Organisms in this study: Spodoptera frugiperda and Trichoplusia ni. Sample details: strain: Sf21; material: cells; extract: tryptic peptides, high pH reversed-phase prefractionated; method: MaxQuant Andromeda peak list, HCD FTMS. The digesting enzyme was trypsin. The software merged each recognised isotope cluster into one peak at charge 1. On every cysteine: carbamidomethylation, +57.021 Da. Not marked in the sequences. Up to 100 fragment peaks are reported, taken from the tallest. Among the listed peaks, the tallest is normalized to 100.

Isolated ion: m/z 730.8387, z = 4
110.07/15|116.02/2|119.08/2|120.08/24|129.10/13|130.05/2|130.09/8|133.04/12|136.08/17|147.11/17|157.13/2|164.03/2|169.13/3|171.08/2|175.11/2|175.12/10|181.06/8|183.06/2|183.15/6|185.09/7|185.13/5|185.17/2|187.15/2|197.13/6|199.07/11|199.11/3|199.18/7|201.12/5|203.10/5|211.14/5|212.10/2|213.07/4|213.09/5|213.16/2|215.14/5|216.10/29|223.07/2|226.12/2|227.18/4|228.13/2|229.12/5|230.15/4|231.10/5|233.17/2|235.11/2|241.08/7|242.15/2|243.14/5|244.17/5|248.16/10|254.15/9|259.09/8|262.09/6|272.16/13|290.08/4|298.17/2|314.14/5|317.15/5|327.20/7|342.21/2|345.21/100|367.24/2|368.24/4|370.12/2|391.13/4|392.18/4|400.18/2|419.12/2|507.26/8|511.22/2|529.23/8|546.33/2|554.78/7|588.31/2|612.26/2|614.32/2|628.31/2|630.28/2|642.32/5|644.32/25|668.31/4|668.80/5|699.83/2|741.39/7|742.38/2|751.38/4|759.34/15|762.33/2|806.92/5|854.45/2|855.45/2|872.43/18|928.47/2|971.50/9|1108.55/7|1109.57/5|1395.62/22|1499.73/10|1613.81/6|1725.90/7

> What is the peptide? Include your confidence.
1. SQTTETCEEELIDYLHVLDHCVTK (99%)

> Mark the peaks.
110.07 -> imm. H; 129.10 -> y1-H2O; 130.09 -> y1-NH3; 133.04 -> imm. C(cam); 136.08 -> imm. Y; 147.11 -> y1; 199.07 -> b2-NH3; 216.10 -> b2; 230.15 -> y2-H2O; 248.16 -> y2; 317.15 -> b3; 342.21 -> int(LID); 391.13 -> int(ETC); 392.18 -> int(IDY); 400.18 -> b4-H2O; 419.12 -> int(CEE); 507.26 -> y4; 554.78 -> y9++; 630.28 -> b6-H2O; 644.32 -> y5; 759.34 -> y6; 806.92 -> y13++; 854.45 -> y14-H2O++; 872.43 -> y7; 971.50 -> y8; 1108.55 -> y9; 1499.73 -> y12; 1725.90 -> y14

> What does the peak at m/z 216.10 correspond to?
For m/z 216.10, the assignment is b2: the first 2 residues (SQ), charge 1+.